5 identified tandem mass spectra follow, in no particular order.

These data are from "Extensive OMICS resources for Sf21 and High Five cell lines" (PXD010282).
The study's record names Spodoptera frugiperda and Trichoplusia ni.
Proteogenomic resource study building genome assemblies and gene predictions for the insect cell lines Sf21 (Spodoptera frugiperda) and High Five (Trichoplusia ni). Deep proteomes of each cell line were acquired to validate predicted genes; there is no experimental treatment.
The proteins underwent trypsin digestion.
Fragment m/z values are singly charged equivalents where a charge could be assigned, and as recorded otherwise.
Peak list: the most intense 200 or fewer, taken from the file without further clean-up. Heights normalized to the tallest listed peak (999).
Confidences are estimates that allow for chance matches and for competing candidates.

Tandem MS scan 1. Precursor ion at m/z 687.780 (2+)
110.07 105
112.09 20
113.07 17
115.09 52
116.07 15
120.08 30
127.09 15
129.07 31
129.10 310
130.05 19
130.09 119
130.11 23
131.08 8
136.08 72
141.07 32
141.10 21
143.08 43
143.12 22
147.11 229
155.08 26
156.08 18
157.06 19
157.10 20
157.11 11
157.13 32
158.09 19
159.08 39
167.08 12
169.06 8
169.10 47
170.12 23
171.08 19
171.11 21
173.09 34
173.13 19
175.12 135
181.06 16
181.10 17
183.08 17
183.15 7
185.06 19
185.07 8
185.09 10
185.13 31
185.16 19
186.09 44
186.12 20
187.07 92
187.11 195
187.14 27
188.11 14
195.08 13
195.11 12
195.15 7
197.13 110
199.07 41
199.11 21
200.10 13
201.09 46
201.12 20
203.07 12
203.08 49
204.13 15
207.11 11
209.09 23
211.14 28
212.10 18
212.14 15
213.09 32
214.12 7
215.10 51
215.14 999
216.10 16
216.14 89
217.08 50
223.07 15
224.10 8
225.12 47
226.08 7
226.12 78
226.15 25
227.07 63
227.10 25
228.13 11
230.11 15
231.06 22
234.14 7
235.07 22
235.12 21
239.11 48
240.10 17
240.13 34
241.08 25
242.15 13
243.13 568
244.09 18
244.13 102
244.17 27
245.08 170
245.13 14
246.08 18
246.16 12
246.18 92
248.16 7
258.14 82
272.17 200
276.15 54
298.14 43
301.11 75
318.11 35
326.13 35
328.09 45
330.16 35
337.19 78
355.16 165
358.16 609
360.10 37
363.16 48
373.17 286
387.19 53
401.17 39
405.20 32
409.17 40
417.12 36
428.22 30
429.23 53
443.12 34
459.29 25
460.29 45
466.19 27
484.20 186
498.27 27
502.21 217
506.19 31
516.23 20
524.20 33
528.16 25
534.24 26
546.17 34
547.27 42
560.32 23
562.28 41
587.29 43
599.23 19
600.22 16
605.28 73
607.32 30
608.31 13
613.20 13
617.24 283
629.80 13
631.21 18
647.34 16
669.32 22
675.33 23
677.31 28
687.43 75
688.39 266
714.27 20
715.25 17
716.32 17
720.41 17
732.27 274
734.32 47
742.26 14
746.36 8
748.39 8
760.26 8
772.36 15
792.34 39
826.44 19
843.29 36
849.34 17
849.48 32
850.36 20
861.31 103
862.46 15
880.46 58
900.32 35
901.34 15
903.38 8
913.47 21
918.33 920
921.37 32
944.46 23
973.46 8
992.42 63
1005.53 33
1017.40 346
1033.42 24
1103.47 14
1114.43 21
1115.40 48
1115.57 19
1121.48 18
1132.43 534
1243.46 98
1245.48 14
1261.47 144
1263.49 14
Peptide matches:
  IEDVGEDDEED[Dehydrated]K	fairly confident, 90%
Identified fragments: 129.10 y1-18, 130.09 y1-17, 130.11 y1-18 iso1, 147.11 y1, 157.10 VG internal, 159.08 GE-28 internal, 169.06 GE-18 internal, 187.07 GE internal, 187.11 DV-28 internal, 188.11 DV-28 internal iso1, 199.07 ED[Dehydrated]-28 internal, 203.07 DD-28 internal, 215.10 DV internal, 215.14 a2, 216.14 a2 iso1, 217.08 ED-28 internal, 225.12 b2-18, 226.12 y2-18, 227.07 ED[Dehydrated] internal, 227.10 y2-17, 231.06 DD internal, 243.13 b2, 244.13 y2, 245.08 ED internal, 245.13 y2 iso1, 246.08 ED internal iso1, 330.16 a3, 355.16 y3-18, 358.16 b3, 360.10 EDD internal, 373.17 y3, 401.17 EDVG internal, 417.12 GEDD internal, 484.20 y4-18, 502.21 y4, 599.23 y5-18, 617.24 y5, 732.27 y6, 861.31 y7, 900.32 y8-18, 918.33 y8, 1017.40 y9, 1115.40 y10-17, 1132.43 y10, 1243.46 y11-18, 1261.47 y11

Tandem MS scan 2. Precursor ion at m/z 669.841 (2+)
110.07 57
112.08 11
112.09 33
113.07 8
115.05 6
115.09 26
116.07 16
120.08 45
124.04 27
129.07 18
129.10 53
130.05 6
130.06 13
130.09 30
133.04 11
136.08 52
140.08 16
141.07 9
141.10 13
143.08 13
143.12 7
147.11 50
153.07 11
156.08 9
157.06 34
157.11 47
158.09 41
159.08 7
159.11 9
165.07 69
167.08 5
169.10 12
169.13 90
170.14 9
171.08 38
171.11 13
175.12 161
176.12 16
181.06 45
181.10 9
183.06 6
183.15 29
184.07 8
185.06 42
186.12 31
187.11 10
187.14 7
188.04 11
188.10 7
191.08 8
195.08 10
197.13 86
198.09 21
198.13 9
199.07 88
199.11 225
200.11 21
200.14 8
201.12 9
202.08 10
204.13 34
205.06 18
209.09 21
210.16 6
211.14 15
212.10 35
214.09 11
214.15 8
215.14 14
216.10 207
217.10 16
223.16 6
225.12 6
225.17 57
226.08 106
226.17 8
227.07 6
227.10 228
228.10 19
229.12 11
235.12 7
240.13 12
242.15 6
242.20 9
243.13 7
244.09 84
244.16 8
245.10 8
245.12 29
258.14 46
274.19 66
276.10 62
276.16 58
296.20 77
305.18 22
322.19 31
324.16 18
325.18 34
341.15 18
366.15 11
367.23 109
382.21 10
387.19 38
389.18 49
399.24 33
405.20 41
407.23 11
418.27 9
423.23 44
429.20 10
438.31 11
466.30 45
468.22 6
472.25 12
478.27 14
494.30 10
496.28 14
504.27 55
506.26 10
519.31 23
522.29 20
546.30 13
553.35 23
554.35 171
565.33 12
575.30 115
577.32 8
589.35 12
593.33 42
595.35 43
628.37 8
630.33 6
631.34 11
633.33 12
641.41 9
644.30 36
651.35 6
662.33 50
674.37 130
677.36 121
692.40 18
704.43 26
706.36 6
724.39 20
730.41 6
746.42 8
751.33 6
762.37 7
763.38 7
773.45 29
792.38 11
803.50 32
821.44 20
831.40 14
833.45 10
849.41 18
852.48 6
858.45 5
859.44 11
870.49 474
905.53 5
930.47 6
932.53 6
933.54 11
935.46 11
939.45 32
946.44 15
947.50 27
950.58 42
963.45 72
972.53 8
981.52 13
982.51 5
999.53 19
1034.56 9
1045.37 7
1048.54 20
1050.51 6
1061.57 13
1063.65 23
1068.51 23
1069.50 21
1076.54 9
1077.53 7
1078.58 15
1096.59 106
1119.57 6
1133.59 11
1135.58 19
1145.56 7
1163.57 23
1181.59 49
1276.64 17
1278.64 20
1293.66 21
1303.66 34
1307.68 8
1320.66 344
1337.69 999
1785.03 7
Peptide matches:
  RIEFDTSNISR via the M+1 peak	fairly confident, 85%
  another sequence or form	doubtful, 15%
Identified fragments: 112.09 immonium R-17, 120.08 immonium F, 157.11 y1-18, 158.09 y1-17, 175.12 y1, 176.12 y1 iso1, 242.20 a2, 245.12 y2-17, 382.21 b3-17, 399.24 b3, 472.25 y4-17, 546.30 b4, 644.30 b5-17, 677.36 y6, 762.37 b6, 763.38 b6 iso1, 792.38 y7, 831.40 b7-18, 849.41 b7, 935.46 a8, 939.45 y8, 946.44 b8-17, 963.45 b8, 1048.54 a9, 1068.51 y9, 1076.54 b9, 1135.58 a10, 1145.56 b10-18, 1163.57 b10, 1181.59 y10, 1337.69 prec

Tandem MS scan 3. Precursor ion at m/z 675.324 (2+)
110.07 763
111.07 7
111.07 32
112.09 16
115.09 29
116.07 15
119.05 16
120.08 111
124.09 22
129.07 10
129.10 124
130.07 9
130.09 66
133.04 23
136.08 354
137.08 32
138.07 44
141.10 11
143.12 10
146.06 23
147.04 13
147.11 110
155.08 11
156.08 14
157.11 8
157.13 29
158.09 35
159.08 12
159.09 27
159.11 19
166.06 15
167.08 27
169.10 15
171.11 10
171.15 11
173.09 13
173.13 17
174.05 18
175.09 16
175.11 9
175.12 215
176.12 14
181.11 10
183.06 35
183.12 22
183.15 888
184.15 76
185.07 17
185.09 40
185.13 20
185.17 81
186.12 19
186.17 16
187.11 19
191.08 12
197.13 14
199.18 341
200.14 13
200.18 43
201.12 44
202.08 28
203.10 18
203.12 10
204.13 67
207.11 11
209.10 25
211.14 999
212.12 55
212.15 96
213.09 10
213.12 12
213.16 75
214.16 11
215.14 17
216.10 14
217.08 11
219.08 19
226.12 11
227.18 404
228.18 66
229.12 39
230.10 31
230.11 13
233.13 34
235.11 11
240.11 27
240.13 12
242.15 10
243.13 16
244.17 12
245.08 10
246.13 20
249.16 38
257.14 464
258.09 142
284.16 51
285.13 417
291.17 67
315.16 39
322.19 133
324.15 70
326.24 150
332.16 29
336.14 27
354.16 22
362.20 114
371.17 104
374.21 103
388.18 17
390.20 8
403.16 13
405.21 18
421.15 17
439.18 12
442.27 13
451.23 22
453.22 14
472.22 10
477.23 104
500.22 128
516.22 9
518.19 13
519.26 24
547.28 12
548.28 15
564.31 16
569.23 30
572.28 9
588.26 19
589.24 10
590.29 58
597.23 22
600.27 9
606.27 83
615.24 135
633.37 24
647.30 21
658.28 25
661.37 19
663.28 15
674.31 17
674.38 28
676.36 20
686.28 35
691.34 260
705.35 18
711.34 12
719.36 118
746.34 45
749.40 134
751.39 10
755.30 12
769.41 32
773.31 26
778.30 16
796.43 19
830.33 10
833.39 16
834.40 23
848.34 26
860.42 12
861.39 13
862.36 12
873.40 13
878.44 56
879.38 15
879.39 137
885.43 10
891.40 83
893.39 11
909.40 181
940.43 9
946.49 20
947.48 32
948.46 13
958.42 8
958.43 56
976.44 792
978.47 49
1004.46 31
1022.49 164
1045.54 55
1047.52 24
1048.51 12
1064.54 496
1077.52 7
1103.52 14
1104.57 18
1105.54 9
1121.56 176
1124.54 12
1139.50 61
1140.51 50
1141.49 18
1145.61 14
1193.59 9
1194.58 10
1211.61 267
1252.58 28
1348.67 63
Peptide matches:
  PLYPC[Carbamidomethyl]LEDASGK	confident, 99%
Identified fragments: 129.10 y1-18, 130.09 y1-17, 133.04 immonium C(cam), 136.08 immonium Y, 137.08 immonium Y iso1, 147.11 y1, 183.15 a2, 184.15 a2 iso1, 186.12 y2-18, 187.11 y2-17, 204.13 y2, 211.14 b2, 212.15 b2 iso1, 216.10 ASG internal, 291.17 y3, 362.20 y4, 371.17 PC[Carbamidomethyl]L internal, 374.21 b3, 421.15 YPC[Carbamidomethyl] internal, 477.23 y5, 500.22 PC[Carbamidomethyl]LE internal, 588.26 y6-18, 589.24 y6-17, 606.27 y6, 615.24 PC[Carbamidomethyl]LED internal, 686.28 PC[Carbamidomethyl]LEDA internal, 719.36 y7, 862.36 y8-17, 879.39 y8, 958.43 y9-18, 976.44 y9, 1139.50 y10, 1140.51 y10 iso1, 1252.58 y11

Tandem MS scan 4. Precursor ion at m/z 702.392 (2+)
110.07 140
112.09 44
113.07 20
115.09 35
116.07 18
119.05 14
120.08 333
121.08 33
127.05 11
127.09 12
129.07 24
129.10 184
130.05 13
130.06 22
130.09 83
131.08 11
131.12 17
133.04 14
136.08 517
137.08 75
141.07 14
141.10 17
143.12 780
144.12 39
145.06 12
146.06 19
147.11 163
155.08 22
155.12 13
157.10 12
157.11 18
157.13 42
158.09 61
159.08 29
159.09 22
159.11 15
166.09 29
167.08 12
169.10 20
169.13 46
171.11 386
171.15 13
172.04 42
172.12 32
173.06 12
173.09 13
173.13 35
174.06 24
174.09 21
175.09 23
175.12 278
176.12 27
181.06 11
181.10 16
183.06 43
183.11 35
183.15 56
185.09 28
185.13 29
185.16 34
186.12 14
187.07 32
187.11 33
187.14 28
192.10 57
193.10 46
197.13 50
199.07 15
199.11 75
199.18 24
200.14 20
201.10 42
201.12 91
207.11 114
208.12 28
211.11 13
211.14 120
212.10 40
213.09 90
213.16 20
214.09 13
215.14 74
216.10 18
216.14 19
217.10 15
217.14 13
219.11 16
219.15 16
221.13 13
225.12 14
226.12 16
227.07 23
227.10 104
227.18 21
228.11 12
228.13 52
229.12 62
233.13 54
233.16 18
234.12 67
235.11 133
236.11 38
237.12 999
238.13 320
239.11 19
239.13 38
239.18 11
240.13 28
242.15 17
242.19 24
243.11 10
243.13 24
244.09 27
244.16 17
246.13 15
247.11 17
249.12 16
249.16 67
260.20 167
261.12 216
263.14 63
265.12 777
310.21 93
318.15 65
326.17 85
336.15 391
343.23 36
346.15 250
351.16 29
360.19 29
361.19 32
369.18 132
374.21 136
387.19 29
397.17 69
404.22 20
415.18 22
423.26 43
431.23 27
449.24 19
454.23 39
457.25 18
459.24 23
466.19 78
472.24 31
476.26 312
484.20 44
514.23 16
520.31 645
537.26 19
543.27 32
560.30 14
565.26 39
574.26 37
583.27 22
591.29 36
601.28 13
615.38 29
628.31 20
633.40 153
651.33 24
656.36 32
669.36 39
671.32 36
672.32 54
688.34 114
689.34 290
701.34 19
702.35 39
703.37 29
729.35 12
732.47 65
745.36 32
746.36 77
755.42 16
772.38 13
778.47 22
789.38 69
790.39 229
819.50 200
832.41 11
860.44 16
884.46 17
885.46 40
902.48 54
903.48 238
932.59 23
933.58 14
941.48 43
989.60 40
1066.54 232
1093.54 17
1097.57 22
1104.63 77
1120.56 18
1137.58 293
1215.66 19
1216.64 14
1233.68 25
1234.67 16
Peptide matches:
  AVEN[Deamidated]GLSVLPYIK	confident, 99%
Identified fragments: 129.10 y1-18, 130.09 y1-17, 136.08 immonium Y, 137.08 immonium Y iso1, 143.12 a2, 144.12 a2 iso1, 147.11 y1, 171.11 b2, 172.12 b2 iso1, 242.19 y2-18, 260.20 y2, 310.21 VLP internal, 374.21 LPY internal, 387.19 a4, 397.17 b4-18, 415.18 b4, 423.26 y3, 520.31 y4, 633.40 y5, 672.32 b7, 732.47 y6, 819.50 y7, 932.59 y8, 989.60 y9, 1104.63 y10, 1215.66 y11-18, 1216.64 y11-17, 1233.68 y11

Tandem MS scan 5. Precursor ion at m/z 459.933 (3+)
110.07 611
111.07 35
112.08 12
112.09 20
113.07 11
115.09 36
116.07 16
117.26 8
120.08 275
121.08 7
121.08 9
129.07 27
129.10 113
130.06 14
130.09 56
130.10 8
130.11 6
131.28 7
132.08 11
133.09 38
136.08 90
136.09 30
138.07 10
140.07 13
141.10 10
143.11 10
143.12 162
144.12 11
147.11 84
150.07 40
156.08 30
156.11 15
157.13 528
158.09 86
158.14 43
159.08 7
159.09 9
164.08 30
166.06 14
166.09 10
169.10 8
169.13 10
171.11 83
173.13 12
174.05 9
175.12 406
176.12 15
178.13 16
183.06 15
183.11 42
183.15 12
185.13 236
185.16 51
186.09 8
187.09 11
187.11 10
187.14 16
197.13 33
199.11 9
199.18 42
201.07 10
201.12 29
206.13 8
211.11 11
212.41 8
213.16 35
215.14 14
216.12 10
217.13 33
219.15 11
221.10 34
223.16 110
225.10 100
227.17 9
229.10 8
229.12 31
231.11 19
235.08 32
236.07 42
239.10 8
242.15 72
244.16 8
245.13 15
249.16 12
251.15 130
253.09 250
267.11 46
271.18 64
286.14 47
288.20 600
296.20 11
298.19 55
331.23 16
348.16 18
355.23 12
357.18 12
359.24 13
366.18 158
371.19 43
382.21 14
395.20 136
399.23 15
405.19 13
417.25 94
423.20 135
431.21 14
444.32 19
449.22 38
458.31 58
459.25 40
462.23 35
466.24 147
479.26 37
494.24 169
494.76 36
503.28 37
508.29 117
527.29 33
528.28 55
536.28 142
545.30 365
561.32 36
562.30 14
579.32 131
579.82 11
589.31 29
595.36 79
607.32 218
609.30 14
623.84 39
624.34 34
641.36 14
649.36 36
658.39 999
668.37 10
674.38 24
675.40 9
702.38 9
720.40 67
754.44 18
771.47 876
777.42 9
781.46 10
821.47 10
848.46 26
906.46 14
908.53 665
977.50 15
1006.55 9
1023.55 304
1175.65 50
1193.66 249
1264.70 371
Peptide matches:
  IAGLDHLIQELR	confident, 99%
Identified fragments: 110.07 immonium H, 111.07 immonium H iso1, 112.09 immonium R-17, 129.07 AG internal, 143.12 GL-28 internal, 144.12 GL-28 internal iso1, 157.13 a2, 158.09 y1-17, 158.14 a2 iso1, 171.11 GL internal, 175.12 y1, 176.12 y1 iso1, 185.13 b2, 199.18 LI-28 internal, 201.12 LD-28 internal, 223.16 HL-28 internal, 225.10 DH-28 internal, 227.17 LI internal, 229.12 LD internal, 242.15 b3, 251.15 HL internal, 253.09 DH internal, 271.18 y2-17, 286.14 GLD internal, 288.20 y2, 355.23 b4, 357.18 AGLD internal, 366.18 LDH internal, 371.19 IQE internal, 399.23 y3-18, 417.25 y3, 423.20 GLDH internal, 479.26 LDHL internal, 503.28 y8-18(2+), 527.29 y4-18, 528.28 y4-17, 545.30 y4, 579.32 a6, 589.31 b6-18, 607.32 b6, 623.84 y11-18(2+), 624.34 y11-17(2+), 641.36 y5-17, 658.39 y5, 720.40 b7, 754.44 y6-17, 771.47 y6, 908.53 y7, 1023.55 y8, 1175.65 y10-18, 1193.66 y10, 1264.70 y11